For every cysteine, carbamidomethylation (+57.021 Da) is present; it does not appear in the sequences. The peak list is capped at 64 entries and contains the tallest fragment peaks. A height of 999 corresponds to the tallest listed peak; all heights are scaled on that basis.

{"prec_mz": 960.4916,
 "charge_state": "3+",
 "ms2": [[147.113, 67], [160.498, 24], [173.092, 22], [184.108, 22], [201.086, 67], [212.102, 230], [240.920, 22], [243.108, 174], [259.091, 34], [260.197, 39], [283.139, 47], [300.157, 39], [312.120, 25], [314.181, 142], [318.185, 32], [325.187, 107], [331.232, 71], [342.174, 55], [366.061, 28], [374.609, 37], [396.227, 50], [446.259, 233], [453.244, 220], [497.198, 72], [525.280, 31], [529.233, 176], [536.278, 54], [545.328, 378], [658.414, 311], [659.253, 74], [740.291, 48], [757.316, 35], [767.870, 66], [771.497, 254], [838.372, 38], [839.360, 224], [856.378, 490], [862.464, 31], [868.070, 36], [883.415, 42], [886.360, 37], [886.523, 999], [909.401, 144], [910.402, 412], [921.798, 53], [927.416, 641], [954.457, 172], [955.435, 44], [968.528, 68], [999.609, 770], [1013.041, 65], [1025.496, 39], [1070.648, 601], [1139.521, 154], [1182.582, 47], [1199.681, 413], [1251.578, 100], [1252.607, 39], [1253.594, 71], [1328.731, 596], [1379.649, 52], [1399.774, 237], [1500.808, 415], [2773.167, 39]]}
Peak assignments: y1 (147.113); y2 (260.197); y3 (331.232); y4 (446.259); y5 (545.328); y6 (658.414); y7 (771.497); y8 (886.523); y9 (999.609); y10 (1070.648); y11 (1199.681); y12 (1328.731); y13 (1399.774); y14 (1500.808); b3 (243.108); b4 (342.174); b9 (757.316); b10 (856.378); b11 (927.416); b14 (1251.578); b15 (1379.649); y16-H2O^2 (862.464); y18-NH3^2 (968.528); b6-NH3 (497.198); b9-NH3 (740.291); b10-H2O (838.372); b10-NH3 (839.360); b11-H2O (909.401); b11-NH3 (910.402); a4 (314.181); int TA (173.092); int PN-CO (184.108); int AE (201.086); int PN (212.102); int EE (259.091); int APN (283.139); int ALD (300.157); int PNI (325.187); int PNIQ (453.244)
Suggested sequence: AGNVGDEGGVAPNIQTAEEALDLIVDAIK (0.99)
Calculated mass: 2878.4560 Da; Error: -1.1 ppm; Intensity explained: 86%; Source protein: Enolase 1 (ENO1, P00924); Residues: 206-234; Neutral mass: 2878.453 Da

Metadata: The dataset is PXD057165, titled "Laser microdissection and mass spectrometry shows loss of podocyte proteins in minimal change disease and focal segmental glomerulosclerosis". Sample species: Homo sapiens. Conditions of this sample: material: kidney glomeruli (laser-microdissected, FFPE biopsy); clinical group: minimal change disease. The enzyme used for digestion was trypsin. The spectra were recorded on Q Exactive.